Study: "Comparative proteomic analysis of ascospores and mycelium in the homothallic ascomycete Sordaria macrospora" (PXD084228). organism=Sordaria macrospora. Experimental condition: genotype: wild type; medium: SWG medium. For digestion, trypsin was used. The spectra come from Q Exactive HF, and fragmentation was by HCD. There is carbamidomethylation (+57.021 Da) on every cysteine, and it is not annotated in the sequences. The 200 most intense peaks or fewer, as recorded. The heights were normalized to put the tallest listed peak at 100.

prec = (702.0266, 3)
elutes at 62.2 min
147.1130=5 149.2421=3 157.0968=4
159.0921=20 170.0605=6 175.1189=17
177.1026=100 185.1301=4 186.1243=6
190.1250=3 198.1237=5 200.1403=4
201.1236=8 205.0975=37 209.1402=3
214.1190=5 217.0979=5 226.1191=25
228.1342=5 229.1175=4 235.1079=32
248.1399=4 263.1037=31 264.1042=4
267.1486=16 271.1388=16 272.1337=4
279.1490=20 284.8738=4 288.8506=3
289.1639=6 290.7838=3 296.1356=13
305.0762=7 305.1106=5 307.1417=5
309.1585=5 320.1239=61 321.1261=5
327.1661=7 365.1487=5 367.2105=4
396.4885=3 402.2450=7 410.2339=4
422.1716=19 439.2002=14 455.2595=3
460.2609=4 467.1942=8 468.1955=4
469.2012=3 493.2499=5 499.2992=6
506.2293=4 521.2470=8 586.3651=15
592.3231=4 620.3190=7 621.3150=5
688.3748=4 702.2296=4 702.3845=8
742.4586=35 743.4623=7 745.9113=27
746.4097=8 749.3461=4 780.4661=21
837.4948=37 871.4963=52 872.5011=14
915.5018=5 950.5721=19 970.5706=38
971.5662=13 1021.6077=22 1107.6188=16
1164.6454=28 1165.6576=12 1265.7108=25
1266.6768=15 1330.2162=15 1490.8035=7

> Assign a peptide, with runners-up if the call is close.
GFDFFPQTGHVEGVAILNR
Confidence: 99%
Runners-up: none found

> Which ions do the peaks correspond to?
mz,ion
157.0968,GV internal
175.1189,y1
177.1026,a2
185.1301,AI internal
198.1237,PQ-CO internal
200.1403,LN-CO internal
201.1236,VE-CO internal
205.0975,b2
226.1191,PQ internal
228.1342,LN internal
229.1175,VE internal
235.1079,FD-CO internal
263.1037,FD internal
264.1042,FD internal 13C
272.1337,y2-NH3
289.1639,y2
296.1356,TGH internal
309.1585,PQT-H2O internal
320.1239,b3
321.1261,b3 13C
327.1661,PQT internal
402.2450,y3
439.2002,a4
467.1942,b4
468.1955,b4 13C
521.2470,PQTGH internal
586.3651,y5
620.3190,PQTGHV internal
688.3748,y13-H2O²⁺
742.4586,y7
743.4623,y7 13C
745.9113,y14²⁺
746.4097,y14²⁺ 13C
871.4963,y8
872.5011,y8 13C
970.5706,y9
971.5662,y9 13C
1107.6188,y10
1164.6454,y11
1165.6576,y11 13C
1265.7108,y12
1490.8035,y14

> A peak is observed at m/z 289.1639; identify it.
Peak at m/z 289.1639, assigned y2: the last 2 residues (NR), charge 1+.